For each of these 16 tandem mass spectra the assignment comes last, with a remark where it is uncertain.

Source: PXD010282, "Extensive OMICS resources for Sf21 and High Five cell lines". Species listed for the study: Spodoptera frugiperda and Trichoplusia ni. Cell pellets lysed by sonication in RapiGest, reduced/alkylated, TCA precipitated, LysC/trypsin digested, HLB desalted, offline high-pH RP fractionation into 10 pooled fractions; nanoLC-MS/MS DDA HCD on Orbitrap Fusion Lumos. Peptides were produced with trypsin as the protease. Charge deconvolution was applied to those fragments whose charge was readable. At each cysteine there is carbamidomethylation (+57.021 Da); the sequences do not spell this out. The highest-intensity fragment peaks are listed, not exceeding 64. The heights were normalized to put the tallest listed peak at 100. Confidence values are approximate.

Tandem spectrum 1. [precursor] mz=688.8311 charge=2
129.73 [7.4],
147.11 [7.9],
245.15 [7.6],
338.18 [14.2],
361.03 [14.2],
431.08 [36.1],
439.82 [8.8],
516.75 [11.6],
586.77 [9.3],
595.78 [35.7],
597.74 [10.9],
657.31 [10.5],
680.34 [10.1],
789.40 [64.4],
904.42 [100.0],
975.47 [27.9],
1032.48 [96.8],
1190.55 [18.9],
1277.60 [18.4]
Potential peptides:
- VSGTGADGGTHVYR [confident, 99%]
Precursor mass error: -0.3 ppm
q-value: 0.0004
Marked peaks:
338.18 → y2
789.40 → y7
904.42 → y8
975.47 → y9
1032.48 → y10
516.75 → y10^2
1190.55 → y12
595.78 → y12^2
1277.60 → y13
586.77 → y12-18^2

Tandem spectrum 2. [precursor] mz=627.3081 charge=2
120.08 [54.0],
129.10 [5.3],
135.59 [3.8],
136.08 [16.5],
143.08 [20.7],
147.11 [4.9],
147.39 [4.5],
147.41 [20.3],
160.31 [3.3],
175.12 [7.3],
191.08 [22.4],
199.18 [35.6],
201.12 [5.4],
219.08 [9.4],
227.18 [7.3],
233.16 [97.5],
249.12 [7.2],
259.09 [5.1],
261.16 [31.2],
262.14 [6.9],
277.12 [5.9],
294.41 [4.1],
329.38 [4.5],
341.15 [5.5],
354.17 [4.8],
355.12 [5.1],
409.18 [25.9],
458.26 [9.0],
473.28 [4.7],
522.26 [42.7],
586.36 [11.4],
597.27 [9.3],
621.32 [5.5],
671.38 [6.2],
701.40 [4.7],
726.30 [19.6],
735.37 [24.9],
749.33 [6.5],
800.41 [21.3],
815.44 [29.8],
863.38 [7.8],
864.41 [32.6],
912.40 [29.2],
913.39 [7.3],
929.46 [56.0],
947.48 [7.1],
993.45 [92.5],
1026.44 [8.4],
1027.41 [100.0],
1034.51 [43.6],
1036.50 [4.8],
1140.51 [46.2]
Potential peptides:
- LFEENVLM[Oxidation]DK [confident, 99%]
Precursor mass error: +0.6 ppm
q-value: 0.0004
Marked peaks:
147.11 → y1
262.14 → y2
409.18 → y3
522.26 → y4
621.32 → y5
735.37 → y6
864.41 → y7
993.45 → y8
1140.51 → y9
261.16 → b2
129.10 → y1-18
458.26 → y4-64
800.41 → y7-64
929.46 → y8-64
233.16 → a2
249.12 → FE-28 internal
259.09 → EE internal
277.12 → FE internal
120.08 → Imm-F

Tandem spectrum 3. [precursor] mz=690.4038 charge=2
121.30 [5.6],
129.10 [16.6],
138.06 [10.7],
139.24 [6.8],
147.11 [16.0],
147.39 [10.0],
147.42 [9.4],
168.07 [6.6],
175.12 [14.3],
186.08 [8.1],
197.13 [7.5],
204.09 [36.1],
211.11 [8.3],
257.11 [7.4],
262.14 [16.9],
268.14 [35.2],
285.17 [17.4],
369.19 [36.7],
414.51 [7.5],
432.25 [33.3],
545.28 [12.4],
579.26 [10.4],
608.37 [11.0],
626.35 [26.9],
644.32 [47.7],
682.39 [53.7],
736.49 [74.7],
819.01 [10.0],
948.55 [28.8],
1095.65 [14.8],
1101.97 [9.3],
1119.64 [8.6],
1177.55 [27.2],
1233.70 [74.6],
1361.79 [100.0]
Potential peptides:
- QRPLLKPDGLDK [fairly confident, 90%]
Precursor mass error: -0.1 ppm
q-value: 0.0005
Marked peaks:
147.11 → y1
262.14 → y2
432.25 → y4
644.32 → y6
1095.65 → y10
285.17 → b2
736.49 → b6
948.55 → b8
1233.70 → b11
129.10 → y1-18
268.14 → b2-17

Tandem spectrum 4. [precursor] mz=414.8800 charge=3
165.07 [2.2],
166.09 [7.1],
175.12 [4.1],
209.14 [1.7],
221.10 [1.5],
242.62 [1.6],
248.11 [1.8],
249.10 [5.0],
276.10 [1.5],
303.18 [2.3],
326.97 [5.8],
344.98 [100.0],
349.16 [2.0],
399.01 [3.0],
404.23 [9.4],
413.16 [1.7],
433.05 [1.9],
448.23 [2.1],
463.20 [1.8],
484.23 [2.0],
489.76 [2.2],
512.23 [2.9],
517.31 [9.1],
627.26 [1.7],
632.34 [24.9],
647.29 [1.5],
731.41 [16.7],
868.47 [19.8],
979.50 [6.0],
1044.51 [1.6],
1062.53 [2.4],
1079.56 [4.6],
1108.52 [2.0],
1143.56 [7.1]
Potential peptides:
- VM[Oxidation]QHVDITQR [confident, 99%]
Precursor mass error: -0.4 ppm
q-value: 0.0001
Marked peaks:
175.12 → y1
303.18 → y2
404.23 → y3
517.31 → y4
632.34 → y5
731.41 → y6
868.47 → y7
1143.56 → y9
512.23 → b4
979.50 → y8-17
489.76 → y8-18^2
1079.56 → y9-64
448.23 → b4-64
484.23 → a4
413.16 → M[Oxidation]QH internal

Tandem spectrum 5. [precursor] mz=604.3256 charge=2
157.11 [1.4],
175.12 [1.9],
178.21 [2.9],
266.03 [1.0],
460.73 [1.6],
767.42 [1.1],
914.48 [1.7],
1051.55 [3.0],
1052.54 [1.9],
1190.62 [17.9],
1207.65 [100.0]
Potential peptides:
- RHFSAPSHIR [fairly confident, 90%]
Precursor mass error: -0.3 ppm
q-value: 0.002
Marked peaks:
175.12 → y1
767.42 → y7
914.48 → y8
1051.55 → y9
460.73 → b8^2
157.11 → y1-18
1207.65 → parent

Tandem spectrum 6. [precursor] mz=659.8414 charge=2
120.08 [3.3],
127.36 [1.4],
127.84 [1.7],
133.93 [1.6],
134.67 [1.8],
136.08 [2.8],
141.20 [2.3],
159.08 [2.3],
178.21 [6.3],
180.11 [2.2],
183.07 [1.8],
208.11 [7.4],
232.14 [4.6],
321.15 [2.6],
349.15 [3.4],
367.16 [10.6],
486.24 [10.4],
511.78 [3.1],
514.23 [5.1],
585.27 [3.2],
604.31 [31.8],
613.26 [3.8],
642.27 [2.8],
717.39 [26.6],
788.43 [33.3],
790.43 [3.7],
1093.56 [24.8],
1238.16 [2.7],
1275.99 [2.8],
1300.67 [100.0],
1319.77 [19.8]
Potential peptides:
- QPTGFALGSVEGR [fairly confident, 90%]
Precursor mass error: +0.4 ppm
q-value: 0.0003
Marked peaks:
232.14 → y2
604.31 → y6
717.39 → y7
788.43 → y8
1093.56 → y11
208.11 → b2-18
367.16 → b4-17
514.23 → b5-17
585.27 → b6-17
159.08 → TG internal
120.08 → Imm-F

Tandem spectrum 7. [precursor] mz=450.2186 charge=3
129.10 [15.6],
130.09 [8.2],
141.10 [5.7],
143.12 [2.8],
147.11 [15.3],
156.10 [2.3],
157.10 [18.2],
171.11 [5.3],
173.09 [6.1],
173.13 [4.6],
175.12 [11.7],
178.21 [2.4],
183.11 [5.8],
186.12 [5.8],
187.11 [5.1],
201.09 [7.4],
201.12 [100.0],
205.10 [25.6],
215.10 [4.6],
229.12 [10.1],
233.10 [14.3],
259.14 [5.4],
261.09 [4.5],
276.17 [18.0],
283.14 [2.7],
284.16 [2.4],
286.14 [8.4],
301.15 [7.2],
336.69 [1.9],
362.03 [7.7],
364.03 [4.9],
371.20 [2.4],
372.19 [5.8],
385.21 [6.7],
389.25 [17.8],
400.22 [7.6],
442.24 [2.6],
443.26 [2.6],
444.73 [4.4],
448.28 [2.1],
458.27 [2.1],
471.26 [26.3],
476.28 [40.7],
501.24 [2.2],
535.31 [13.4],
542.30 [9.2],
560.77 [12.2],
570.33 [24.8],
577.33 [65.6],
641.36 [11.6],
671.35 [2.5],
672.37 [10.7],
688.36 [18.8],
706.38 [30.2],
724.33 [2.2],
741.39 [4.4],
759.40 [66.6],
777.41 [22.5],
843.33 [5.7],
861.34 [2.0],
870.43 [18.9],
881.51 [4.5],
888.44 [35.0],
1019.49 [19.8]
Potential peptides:
- DLTMESHSSTLK [confident, 99%]
Precursor mass error: -0.0 ppm
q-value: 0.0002
Marked peaks:
147.11 → y1
448.28 → y4
535.31 → y5
672.37 → y6
336.69 → y6^2
759.40 → y7
888.44 → y8
444.73 → y8^2
1019.49 → y9
560.77 → y10^2
229.12 → b2
129.10 → y1-18
130.09 → y1-17
741.39 → y7-18
371.20 → y7-18^2
870.43 → y8-18
501.24 → y9-18^2
201.12 → a2

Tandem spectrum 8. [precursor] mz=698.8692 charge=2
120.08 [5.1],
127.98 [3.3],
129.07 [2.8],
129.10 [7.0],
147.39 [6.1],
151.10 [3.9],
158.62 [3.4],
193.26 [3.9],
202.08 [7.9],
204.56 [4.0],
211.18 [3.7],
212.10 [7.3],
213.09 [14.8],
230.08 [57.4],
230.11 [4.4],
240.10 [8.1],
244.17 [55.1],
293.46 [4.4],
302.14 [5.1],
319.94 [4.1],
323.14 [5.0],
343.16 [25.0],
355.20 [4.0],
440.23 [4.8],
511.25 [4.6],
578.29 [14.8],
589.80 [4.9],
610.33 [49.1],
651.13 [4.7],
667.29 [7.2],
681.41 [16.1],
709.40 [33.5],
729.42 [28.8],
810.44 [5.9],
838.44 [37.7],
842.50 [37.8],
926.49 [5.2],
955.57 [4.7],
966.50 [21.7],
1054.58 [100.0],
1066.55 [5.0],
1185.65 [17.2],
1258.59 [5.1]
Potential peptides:
- NDIPDIPEDIKK [fairly confident, 90%]
Precursor mass error: -0.5 ppm
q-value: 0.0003
Marked peaks:
729.42 → y6
842.50 → y7
1054.58 → y9
230.08 → b2
343.16 → b3
129.10 → y1-18
202.08 → a2
667.29 → PDIPED internal

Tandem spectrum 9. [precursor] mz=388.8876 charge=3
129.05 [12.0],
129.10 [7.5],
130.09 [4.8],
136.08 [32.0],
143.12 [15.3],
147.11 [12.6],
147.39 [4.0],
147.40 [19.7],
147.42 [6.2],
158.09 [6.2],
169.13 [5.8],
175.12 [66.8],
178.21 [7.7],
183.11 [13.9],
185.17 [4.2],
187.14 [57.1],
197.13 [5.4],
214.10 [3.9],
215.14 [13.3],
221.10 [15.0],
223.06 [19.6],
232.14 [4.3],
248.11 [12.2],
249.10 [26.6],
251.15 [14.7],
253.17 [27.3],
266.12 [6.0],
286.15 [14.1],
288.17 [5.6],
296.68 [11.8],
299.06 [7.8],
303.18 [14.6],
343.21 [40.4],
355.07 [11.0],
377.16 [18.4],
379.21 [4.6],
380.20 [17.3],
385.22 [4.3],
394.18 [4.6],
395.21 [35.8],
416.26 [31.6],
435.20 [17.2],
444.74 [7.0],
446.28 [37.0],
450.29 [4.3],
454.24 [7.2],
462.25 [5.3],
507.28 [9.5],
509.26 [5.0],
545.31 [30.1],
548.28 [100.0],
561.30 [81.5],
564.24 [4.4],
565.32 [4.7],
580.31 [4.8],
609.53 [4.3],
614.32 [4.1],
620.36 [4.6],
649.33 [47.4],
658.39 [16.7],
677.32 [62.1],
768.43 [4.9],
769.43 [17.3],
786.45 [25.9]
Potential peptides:
- LQHQLELQR [confident, 99%]
Precursor mass error: -0.1 ppm
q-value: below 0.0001
Marked peaks:
175.12 → y1
303.18 → y2
416.26 → y3
545.31 → y4
658.39 → y5
786.45 → y6
462.25 → y7^2
379.21 → b3
507.28 → b4
620.36 → b5
158.09 → y1-17
286.15 → y2-17
768.43 → y6-18
769.43 → y6-17

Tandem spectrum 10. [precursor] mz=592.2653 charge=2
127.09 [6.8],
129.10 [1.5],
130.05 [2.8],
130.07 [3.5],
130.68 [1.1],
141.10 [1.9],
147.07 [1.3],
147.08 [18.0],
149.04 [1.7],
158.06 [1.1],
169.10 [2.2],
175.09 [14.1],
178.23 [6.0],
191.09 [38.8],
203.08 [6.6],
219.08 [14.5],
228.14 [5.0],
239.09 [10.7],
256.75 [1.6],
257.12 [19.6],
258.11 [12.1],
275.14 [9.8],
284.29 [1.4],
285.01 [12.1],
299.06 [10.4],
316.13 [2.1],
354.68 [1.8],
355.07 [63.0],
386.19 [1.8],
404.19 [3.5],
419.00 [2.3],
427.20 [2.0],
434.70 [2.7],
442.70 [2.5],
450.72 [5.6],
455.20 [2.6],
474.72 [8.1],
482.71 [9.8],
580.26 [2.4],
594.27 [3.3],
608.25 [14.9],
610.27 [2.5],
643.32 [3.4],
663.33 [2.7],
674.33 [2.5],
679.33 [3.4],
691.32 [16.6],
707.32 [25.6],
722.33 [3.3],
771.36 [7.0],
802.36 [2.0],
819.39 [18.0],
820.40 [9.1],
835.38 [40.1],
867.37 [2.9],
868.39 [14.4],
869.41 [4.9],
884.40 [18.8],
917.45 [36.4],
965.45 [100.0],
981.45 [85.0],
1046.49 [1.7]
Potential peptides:
- MAPPM[Oxidation]EHVQQ [leaning, 65%]
- M[Oxidation]APPMEHVQQ [doubtful, 25%]
Marked peaks for the first candidate:
147.08 → y1
275.14 → y2
884.40 → y7
442.70 → y7^2
981.45 → y8
203.08 → b2
455.20 → b8^2
130.05 → y1-17
257.12 → y2-18
258.11 → y2-17
820.40 → y7-64
867.37 → y7-17
917.45 → y8-64
482.71 → y8-17^2
175.09 → a2
608.25 → PPM[Oxidation]EH internal
610.27 → PM[Oxidation]EHV internal
707.32 → PPM[Oxidation]EHV internal

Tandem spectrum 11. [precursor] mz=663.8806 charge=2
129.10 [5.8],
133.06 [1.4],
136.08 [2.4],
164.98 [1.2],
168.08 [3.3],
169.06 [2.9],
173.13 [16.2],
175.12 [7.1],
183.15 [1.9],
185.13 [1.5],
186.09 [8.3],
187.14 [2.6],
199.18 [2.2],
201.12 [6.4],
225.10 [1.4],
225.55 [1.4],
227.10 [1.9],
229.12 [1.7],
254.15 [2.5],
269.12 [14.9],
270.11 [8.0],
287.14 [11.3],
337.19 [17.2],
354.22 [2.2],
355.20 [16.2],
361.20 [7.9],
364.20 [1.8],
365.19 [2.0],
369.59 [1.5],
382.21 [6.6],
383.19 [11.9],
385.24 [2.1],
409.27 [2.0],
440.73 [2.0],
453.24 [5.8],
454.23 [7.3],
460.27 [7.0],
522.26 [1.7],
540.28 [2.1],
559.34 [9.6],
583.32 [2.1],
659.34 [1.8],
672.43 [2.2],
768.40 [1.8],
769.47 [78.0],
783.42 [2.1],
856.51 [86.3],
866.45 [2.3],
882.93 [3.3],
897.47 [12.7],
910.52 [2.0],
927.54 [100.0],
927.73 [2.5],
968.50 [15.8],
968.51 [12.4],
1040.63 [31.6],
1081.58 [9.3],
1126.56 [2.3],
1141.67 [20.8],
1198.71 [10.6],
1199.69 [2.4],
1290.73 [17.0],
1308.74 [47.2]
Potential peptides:
- QGTIASPIVVWR [confident, 99%]
Precursor mass error: +0.8 ppm
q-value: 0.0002
Marked peaks:
175.12 → y1
361.20 → y2
460.27 → y3
559.34 → y4
672.43 → y5
769.47 → y6
385.24 → y6^2
856.51 → y7
927.54 → y8
1040.63 → y9
1141.67 → y10
1198.71 → y11
186.09 → b2
287.14 → b3
910.52 → y8-17
168.08 → b2-18
169.06 → b2-17
269.12 → b3-18
270.11 → b3-17
382.21 → b4-18
383.19 → b4-17
453.24 → b5-18
454.23 → b5-17
540.28 → b6-18
185.13 → IA internal

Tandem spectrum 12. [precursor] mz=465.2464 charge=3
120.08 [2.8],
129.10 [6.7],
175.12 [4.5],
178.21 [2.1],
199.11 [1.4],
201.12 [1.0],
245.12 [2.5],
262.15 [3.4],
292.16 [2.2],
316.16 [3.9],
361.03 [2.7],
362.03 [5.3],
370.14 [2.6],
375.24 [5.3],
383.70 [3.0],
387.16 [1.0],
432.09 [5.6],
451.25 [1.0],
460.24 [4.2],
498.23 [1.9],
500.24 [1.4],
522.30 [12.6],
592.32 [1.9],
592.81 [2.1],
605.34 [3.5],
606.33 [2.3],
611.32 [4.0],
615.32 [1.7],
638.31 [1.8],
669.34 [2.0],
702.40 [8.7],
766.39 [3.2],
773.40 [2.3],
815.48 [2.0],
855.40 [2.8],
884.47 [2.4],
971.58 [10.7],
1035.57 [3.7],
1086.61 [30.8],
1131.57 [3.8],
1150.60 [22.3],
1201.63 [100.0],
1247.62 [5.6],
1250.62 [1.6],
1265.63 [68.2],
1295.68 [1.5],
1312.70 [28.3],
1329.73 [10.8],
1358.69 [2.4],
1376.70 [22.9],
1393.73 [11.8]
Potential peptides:
- KDDRLPM[Oxidation]FLSR [confident, 99%]
Precursor mass error: -0.7 ppm
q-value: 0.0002
Marked peaks:
175.12 → y1
262.15 → y2
375.24 → y3
522.30 → y4
669.34 → y5
766.39 → y6
383.70 → y6^2
1035.57 → y8
1150.60 → y9
1265.63 → y10
245.12 → y2-17
605.34 → y5-64
702.40 → y6-64
815.48 → y7-64
971.58 → y8-64
1086.61 → y9-64
1201.63 → y10-64
1247.62 → y10-18
498.23 → b4-17
611.32 → b5-17
855.40 → b7-17
1393.73 → parent
387.16 → DDR internal
120.08 → Imm-F

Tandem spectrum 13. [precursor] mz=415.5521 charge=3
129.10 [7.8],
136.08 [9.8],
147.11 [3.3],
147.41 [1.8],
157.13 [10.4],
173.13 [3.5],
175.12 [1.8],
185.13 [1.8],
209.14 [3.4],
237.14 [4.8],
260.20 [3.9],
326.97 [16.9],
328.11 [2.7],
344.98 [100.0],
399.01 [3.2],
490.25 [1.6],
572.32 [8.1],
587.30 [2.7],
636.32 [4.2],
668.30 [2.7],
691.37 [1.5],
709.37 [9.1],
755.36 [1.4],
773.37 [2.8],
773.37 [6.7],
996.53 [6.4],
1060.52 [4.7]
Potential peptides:
- ALSSLHSM[Oxidation]LNR [fairly confident, 90%]
Precursor mass error: +0.1 ppm
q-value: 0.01
Marked peaks:
175.12 → y1
636.32 → y5
773.37 → y6
1060.52 → y9
587.30 → y10^2
185.13 → b2
572.32 → y5-64
709.37 → y6-64
755.36 → y6-18
996.53 → y9-64
157.13 → a2

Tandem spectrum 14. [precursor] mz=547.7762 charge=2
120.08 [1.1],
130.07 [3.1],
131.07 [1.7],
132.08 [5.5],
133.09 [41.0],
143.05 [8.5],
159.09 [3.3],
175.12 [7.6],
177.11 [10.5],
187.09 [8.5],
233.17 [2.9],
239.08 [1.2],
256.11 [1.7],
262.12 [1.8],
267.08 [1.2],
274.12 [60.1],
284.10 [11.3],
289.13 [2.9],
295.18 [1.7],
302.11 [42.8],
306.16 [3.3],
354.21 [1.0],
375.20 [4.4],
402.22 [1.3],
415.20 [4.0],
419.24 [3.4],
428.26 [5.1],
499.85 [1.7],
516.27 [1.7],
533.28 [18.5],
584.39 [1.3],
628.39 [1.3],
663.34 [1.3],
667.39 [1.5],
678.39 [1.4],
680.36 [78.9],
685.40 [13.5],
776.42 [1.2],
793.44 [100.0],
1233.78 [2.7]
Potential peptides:
- DWLFNIMR [confident, 99%]
Precursor mass error: -0.0 ppm
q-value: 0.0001
Marked peaks:
175.12 → y1
306.16 → y2
419.24 → y3
533.28 → y4
680.36 → y5
793.44 → y6
302.11 → b2
415.20 → b3
289.13 → y2-17
402.22 → y3-17
663.34 → y5-17
776.42 → y6-17
284.10 → b2-18
274.12 → a2
262.12 → FN internal
375.20 → LFN internal
120.08 → Imm-F
159.09 → Imm-W

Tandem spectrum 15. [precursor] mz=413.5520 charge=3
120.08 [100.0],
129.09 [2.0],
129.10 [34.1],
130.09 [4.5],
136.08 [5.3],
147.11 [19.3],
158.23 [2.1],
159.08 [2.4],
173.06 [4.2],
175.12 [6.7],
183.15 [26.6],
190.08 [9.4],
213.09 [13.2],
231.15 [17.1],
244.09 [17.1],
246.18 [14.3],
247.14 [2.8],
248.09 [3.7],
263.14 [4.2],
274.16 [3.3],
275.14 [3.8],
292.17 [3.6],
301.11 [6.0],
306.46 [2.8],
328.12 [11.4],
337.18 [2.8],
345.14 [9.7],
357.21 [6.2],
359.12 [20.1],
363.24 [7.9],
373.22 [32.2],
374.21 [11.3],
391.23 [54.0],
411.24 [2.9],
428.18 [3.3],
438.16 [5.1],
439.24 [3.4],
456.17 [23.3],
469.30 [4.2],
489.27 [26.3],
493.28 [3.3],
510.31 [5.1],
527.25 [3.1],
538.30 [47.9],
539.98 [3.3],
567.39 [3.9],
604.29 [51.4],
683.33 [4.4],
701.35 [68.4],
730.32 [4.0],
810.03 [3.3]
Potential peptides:
- KYVFPDDQVK [confident, 99%]
Precursor mass error: -0.1 ppm
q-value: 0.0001
Marked peaks:
147.11 → y1
246.18 → y2
489.27 → y4
604.29 → y5
701.35 → y6
292.17 → b2
391.23 → b3
538.30 → b4
129.10 → y1-18
130.09 → y1-17
357.21 → y3-17
274.16 → b2-18
275.14 → b2-17
373.22 → b3-18
374.21 → b3-17
363.24 → a3
213.09 → PD internal
244.09 → DQ internal
247.14 → VF internal
263.14 → YV internal
328.12 → PDD internal
359.12 → DDQ internal
456.17 → PDDQ internal
120.08 → Imm-F
136.08 → Imm-Y

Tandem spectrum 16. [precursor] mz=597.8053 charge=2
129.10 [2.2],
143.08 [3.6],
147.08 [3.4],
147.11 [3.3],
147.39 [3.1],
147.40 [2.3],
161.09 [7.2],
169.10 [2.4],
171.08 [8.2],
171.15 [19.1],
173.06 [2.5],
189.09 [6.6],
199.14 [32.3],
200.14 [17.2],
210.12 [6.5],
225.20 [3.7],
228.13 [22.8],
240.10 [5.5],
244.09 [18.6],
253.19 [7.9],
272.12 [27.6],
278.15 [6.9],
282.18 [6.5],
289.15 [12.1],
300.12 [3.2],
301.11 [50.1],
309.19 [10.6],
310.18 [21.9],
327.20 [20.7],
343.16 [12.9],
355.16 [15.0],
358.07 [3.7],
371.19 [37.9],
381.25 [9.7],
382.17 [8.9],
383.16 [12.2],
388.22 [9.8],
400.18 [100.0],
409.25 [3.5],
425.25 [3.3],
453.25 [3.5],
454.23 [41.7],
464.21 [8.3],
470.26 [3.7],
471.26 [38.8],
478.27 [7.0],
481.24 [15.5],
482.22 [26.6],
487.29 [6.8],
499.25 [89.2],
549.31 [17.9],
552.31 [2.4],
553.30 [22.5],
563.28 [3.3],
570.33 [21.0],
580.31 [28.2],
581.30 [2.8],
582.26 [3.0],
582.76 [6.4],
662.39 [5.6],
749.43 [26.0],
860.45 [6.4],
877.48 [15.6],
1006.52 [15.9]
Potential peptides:
- STEQSIASLMK [fairly confident, 90%]
Precursor mass error: -0.1 ppm
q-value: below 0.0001
Marked peaks:
147.11 → y1
278.15 → y2
478.27 → y4
549.31 → y5
662.39 → y6
749.43 → y7
877.48 → y8
1006.52 → y9
189.09 → b2
129.10 → y1-18
860.45 → y8-17
171.08 → b2-18
300.12 → b3-18
161.09 → a2